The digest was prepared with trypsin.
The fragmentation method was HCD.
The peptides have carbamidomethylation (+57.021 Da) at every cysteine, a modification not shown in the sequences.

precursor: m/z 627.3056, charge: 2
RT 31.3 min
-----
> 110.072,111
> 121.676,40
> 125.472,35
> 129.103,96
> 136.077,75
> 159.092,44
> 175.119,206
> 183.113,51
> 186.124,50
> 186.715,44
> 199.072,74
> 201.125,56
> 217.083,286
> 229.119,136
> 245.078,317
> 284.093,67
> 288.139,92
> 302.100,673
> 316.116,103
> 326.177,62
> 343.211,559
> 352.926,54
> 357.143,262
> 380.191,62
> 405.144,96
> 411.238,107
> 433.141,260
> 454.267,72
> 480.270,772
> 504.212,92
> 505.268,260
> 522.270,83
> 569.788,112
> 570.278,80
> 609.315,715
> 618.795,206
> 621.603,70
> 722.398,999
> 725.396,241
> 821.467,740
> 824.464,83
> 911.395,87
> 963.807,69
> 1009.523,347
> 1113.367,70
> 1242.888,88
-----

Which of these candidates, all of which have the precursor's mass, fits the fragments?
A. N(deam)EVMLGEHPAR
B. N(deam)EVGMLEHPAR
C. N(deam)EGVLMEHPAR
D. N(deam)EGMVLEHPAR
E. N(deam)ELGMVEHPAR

Option D, N(deam)EGMVLEHPAR. Matched b and y ion counts: 9 for A, 10 for B, 10 for C, 14 for D and 9 for E.

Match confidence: 99%
Peak assignments: 110.072: imm H, 175.119: y1, 217.083: a2, 245.078: b2, 284.093: b3-H2O, 288.139: GMV internal, 302.100: b3, 343.211: y3, 405.144: a4, 411.238: y7 2+, 433.141: b4, 480.270: y4, 505.268: y9 2+, 569.788: y10 2+, 609.315: y5, 618.795: precursor-NH3 2+, 722.398: y6, 821.467: y7, 911.395: b8, 1009.523: y9